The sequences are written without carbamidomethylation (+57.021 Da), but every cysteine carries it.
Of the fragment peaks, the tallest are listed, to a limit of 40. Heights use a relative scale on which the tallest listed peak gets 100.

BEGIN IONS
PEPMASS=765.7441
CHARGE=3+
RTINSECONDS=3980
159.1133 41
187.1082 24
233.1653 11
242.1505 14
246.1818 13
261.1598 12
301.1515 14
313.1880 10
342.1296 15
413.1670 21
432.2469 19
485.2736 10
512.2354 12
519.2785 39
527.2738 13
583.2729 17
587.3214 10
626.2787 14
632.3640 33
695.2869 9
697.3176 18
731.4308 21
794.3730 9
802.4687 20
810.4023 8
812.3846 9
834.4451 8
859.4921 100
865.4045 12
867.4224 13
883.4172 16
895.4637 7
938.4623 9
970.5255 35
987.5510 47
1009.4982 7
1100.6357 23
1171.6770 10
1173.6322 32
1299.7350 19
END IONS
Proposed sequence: SVNPDEAVAIGAAIQGAVLSGEVK (0.99)
Precursor mass error: -0.6 ppm | Intensity explained: 78% | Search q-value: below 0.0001 | From protein: Iron-sulfur cluster biogenesis chaperone, mitochondrial (FUG_LOCUS356128, A0A2H3G1T1) | Protein positions: 403-426 | Taxon: Gibberella zeae | Neutral mass: 2294.210 Da | Residues the ladder does not order: S1-V2, P4-V8, G11-A12, G21-E22, V23-K24
Ion assignments: 246.18 is y2+, 432.25 is y4+, 519.28 is y5+, 632.36 is y6+, 731.43 is y7+, 802.47 is y8+, 859.49 is y9+, 987.55 is y10+, 1100.64 is y11+, 1171.68 is y12+, 1299.74 is y14+, 187.11 is b2+, 301.15 is b3+, 812.38 is b8+, 883.42 is b9+, 970.53 is y10-NH3+, 485.27 is y10-H2O++, 794.37 is b8-H2O+, 865.40 is b9-H2O+, 159.11 is a2+, 242.15 is int IQ, 313.19 is int AIQ, 342.13 is int PDE, 413.17 is int PDEA, 512.24 is int PDEAV, 583.27 is int PDEAVA

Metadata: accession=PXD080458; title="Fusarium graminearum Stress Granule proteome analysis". The analysed material came from Fusarium graminearum. Experimental condition: extract: stress granule-enriched fraction. Digestion of the proteins employed trypsin. MS instrument: Q Exactive.